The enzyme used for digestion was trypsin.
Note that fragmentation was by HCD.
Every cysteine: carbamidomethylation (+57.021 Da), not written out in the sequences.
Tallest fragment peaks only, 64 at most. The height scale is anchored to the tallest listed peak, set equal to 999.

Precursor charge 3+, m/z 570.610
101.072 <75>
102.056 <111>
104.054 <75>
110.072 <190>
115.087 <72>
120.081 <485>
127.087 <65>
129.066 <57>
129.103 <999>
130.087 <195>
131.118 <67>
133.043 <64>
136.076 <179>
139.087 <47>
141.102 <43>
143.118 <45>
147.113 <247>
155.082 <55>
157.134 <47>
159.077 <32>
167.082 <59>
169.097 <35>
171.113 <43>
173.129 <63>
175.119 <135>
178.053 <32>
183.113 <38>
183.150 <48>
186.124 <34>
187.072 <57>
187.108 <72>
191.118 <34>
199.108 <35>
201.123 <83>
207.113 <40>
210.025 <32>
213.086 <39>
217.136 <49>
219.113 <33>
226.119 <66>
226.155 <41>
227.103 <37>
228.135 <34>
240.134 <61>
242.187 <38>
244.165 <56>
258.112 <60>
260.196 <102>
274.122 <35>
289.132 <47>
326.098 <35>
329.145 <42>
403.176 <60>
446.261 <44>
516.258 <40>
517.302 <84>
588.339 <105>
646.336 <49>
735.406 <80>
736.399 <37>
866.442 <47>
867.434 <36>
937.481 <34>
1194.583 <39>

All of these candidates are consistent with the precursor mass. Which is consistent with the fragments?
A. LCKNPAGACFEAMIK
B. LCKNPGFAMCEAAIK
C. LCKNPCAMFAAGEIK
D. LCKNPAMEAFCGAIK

Best fit: C
b and y ions matched: 5 for A, 5 for B, 11 for C and 5 for D.

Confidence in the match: firm
Explained peaks: 102.056 Imm-E, 104.054 Imm-M, 120.081 Imm-F, 129.103 y1-H2O, 130.087 y1-NH3, 133.043 Imm-C(cam), 147.113 y1, 242.187 y2-H2O, 260.196 y2, 274.122 b2, 329.145 internal AAGE, 403.176 internal CKN, 446.261 y4, 516.258 b4, 517.302 y5, 588.339 y6, 735.406 y7, 866.442 y8, 937.481 y9, 1194.583 y11